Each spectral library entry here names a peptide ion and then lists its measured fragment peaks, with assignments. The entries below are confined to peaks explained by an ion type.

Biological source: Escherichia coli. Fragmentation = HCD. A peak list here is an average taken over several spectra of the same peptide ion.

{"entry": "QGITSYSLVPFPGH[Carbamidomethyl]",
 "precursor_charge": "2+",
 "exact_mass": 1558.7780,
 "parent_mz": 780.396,
 "productMz": [120.081, 136.075, 186.087, 213.098, 282.143, 299.171, 302.150, 367.171, 383.191, 463.250, 514.238, 611.291, 710.361, 771.392, 910.477, 931.488],
 "rel_int": [65, 12, 23, 27, 9, 27, 12, 100, 14, 9, 9, 89, 16, 10, 15, 8],
 "label": ["immonium F", "immonium Y", "b2", "y1", "b3-NH3", "b3", "int FPG", "y3", "b4-NH3", "int YSLV", "y4", "y5", "y6", "parent-H2O^2", "y8", "b9-H2O"]}
Match confidence: 0.99

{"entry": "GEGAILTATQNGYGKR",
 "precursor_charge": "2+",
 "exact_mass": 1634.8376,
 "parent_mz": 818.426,
 "productMz": [136.076, 159.077, 175.119, 187.072, 215.140, 242.151, 244.093, 287.135, 315.130, 400.221, 410.205, 428.215, 580.320, 596.314, 604.825, 694.364, 809.916, 822.424, 923.471, 994.508, 1077.540, 1095.557, 1191.620, 1208.641, 1321.730],
 "rel_int": [13, 11, 45, 17, 8, 13, 43, 28, 51, 21, 10, 20, 8, 11, 12, 14, 12, 16, 43, 57, 8, 100, 10, 79, 16],
 "label": ["immonium Y", "a2", "y1", "b2", "int LT", "int GAI", "b3", "a4", "b4", "a5", "b5-H2O", "b5", "y5", "y11-NH3^2", "y11^2", "y6", "parent-NH3^2", "y7", "y8", "y9", "y10-H2O", "y10", "y11-NH3", "y11", "y12"]}
Match confidence: 0.99

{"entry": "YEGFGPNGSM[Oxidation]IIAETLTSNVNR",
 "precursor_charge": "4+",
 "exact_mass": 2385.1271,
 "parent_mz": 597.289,
 "productMz": [231.098, 265.118, 284.124, 289.162, 293.113, 302.134, 314.171, 350.134, 388.229, 502.273, 589.305, 672.341, 673.329, 690.353, 785.421, 786.410, 803.437, 886.473, 891.362, 904.484, 909.372, 1015.518, 1033.527, 1086.559, 1104.564, 1199.642, 1217.650],
 "rel_int": [2, 12, 18, 12, 13, 5, 5, 13, 7, 19, 52, 3, 6, 100, 2, 4, 34, 4, 5, 36, 5, 7, 27, 9, 29, 4, 10],
 "label": ["int ET", "a2", "int AET-H2O", "y2", "b2", "int AET", "int IAE", "b3", "y3", "y4", "y5", "y6-H2O", "y6-NH3", "y6", "y7-H2O", "y7-NH3", "y7", "y8-H2O", "b9-H2O", "y8", "b9", "y9-H2O", "y9", "y10-H2O", "y10", "y11-H2O", "y11"]}
Match confidence: 0.99

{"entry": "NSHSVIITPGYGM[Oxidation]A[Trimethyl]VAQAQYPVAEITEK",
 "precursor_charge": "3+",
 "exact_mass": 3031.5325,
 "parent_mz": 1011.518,
 "productMz": [231.097, 268.165, 321.130, 339.141, 377.203, 397.208, 408.162, 426.173, 490.287, 507.231, 525.241, 619.332, 638.326, 690.368, 751.410, 834.449, 852.459, 886.491, 1049.552, 1160.583, 1177.610, 1248.649, 1359.679, 1376.711, 1447.744],
 "rel_int": [9, 9, 19, 31, 22, 19, 11, 32, 15, 39, 33, 11, 39, 17, 26, 13, 20, 74, 33, 9, 21, 33, 13, 19, 100],
 "label": ["int TE", "int PVA", "b3-H2O", "b3", "y3", "int PVAE", "b4-H2O", "b4", "y4", "b5-H2O", "b5", "y5", "b6", "y6", "b7", "b8-H2O", "b8", "y8", "y9", "y10-NH3", "y10", "y11", "y12-NH3", "y12", "y13"]}
Match confidence: 0.99